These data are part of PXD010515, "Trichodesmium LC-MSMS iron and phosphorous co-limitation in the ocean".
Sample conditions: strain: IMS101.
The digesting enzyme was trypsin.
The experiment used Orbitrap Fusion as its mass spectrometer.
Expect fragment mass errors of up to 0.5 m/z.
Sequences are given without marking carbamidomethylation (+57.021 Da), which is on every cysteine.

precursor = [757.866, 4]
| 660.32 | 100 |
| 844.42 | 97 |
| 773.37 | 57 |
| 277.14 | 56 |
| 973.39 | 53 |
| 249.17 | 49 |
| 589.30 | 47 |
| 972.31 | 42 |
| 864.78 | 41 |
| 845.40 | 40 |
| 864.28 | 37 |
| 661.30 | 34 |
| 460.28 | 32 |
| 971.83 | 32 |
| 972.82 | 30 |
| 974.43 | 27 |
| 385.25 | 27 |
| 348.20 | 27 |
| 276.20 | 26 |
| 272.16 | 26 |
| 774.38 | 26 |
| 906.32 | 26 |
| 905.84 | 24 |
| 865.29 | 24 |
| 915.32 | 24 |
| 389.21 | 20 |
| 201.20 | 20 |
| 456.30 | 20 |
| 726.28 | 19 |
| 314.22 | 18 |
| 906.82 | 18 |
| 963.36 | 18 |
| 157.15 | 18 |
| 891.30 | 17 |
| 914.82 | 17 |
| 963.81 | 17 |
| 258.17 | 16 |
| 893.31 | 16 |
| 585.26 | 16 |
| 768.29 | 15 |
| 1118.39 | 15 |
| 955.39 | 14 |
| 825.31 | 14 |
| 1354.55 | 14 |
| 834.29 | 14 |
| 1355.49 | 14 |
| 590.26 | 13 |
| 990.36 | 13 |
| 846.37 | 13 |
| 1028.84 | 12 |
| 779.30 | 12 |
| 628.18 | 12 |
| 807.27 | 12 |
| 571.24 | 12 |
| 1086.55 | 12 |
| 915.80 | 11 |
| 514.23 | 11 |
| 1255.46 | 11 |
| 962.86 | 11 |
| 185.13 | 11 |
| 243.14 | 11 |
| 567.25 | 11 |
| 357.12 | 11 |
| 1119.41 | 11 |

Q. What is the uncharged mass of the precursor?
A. 3027.435 Da, obtained as 4 × (m/z − 1.00728).

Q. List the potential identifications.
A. FEAYGWHVQHVSDGNTNLEAIAEAIEK
Est. probability: 99%

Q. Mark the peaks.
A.
a2: 249.17
y2-H2O: 258.17
y2: 276.20
b2: 277.14
b3: 348.20
y3: 389.21
y4: 460.28
y5: 589.30
y5 13C: 590.26
b10^2: 628.18
y6: 660.32
y6 13C: 661.30
a6: 726.28
y7: 773.37
y7 13C: 774.38
b13^2: 779.30
b14^2: 807.27
y8: 844.42
y8 13C: 845.40
b15^2: 864.78
b7: 891.30
b16-H2O^2: 905.84
b16^2: 915.32
b17-H2O^2: 962.86
b17^2: 972.31
y9: 973.39
y9 13C: 974.43
b8: 990.36
b18^2: 1028.84
y10: 1086.55
b9: 1118.39
b9 13C: 1119.41
b10: 1255.46
b11: 1354.55
b11 13C: 1355.49

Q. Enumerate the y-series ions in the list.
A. y2, y3, y4, y5, y6, y7, y8, y9 and y10.

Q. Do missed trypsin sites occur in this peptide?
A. None.

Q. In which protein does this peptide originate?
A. Transketolase (Tery_0450, Q119B5), residues 211 to 237.